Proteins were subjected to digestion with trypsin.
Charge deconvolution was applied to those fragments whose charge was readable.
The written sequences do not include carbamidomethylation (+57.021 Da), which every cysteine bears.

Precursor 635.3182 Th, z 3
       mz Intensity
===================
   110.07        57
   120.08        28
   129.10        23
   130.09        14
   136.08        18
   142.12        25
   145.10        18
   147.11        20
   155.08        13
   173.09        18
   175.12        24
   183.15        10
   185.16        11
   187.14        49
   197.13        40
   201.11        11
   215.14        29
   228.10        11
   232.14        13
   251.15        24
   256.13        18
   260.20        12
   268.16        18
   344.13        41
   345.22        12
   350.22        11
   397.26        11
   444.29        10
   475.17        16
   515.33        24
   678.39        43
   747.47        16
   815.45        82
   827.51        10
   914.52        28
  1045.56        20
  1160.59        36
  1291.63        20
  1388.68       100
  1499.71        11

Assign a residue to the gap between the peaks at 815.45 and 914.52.
The peaks are 99.07 apart, matching valine (V) with residue mass 99.07.

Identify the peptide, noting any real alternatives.
ITATEPMDMVHYAVIGR
How sure: 0.99

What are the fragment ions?
y1: 175.12
y2: 232.14
y3: 345.22
y4: 444.29
y5: 515.33
y6: 678.39
y7: 815.45
y8: 914.52
y9: 1045.56
y10: 1160.59
y11: 1291.63
y12: 1388.68
b2: 215.14
y13-18: 1499.71
b2-18: 197.13
b3-18: 268.16
a2: 187.14
internal-TA-28: 145.10
internal-TA-18: 155.08
internal-TA: 173.09
internal-PMD: 344.13
internal-PMDM: 475.17
imm H: 110.07
imm Y: 136.08

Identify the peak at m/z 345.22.
For m/z 345.22, the assignment is y3: the last 3 residues (IGR), charge 1+.

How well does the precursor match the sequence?
Since the calculated m/z is 635.3183, the error works out to -0.2 ppm.

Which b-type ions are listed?
b2.